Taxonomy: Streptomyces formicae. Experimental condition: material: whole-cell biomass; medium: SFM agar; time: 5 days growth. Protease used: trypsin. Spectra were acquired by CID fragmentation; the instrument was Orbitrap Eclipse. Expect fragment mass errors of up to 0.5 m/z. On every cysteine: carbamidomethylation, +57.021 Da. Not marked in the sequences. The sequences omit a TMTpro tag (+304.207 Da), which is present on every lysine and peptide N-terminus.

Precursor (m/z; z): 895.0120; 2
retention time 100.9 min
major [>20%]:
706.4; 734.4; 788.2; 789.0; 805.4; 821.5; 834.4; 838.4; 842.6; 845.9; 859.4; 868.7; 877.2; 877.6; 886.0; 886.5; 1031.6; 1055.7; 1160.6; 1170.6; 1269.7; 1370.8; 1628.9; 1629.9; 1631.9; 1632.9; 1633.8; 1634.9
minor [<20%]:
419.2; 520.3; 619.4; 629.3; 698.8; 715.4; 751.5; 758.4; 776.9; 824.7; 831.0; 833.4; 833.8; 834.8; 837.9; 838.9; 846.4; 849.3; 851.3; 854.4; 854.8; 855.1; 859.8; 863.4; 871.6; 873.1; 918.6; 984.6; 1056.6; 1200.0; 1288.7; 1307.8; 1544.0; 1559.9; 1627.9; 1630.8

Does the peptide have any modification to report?
No, none to report.

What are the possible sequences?
1. NTVDALLEQLAAAR 0.99

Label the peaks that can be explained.
419.2 → b1
520.3 → b2
619.4 → b3
629.3 → y6
706.4 → a4
734.4 → b4
758.4 → y7
805.4 → b5
871.6 → y8
886.0 → prec-H2O²⁺
918.6 → b6
984.6 → y9
1031.6 → b7
1055.7 → y10
1056.6 → y10 13C
1160.6 → b8
1170.6 → y11
1269.7 → y12
1288.7 → b9
1370.8 → y13
1544.0 → b12